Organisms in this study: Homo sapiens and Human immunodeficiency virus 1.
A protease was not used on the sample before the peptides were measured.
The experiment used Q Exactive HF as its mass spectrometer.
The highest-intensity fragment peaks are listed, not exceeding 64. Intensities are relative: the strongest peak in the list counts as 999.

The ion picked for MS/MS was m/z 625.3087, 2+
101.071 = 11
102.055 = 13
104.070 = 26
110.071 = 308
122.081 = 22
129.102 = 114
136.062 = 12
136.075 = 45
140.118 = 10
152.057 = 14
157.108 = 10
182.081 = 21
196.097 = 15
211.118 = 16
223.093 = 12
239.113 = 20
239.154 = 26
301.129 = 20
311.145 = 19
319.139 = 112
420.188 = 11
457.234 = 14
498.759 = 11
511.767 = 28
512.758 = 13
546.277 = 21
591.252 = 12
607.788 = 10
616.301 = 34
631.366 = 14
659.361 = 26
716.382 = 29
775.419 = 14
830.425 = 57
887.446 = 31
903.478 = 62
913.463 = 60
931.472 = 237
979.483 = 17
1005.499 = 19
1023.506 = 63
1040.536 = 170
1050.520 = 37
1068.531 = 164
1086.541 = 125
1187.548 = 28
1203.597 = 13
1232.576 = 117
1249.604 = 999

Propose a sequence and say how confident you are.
{"RAFGNLGNTHY": "99%"}

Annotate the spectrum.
{"110.071": "immonium H", "136.075": "immonium Y", "182.081": "y1", "211.118": "b2-NH3", "301.129": "y2-H2O", "319.139": "y2", "420.188": "y3", "457.234": "b9-H2O 2+", "546.277": "b5", "591.252": "y5", "616.301": "parent-H2O 2+", "631.366": "a6", "659.361": "b6", "716.382": "b7", "830.425": "b8", "903.478": "a9", "913.463": "b9-H2O", "931.472": "b9", "1040.536": "a10", "1050.520": "b10-H2O", "1068.531": "b10", "1249.604": "parent"}

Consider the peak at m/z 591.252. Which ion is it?
Assignment for m/z 591.252: y5, i.e. the last 5 residues (GNTHY), charge 1+.

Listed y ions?
y1, y2, y3 and y5.

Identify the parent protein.
G-protein-signaling modulator 2 (GPSM2, P81274, Homo sapiens), residues 203 to 213.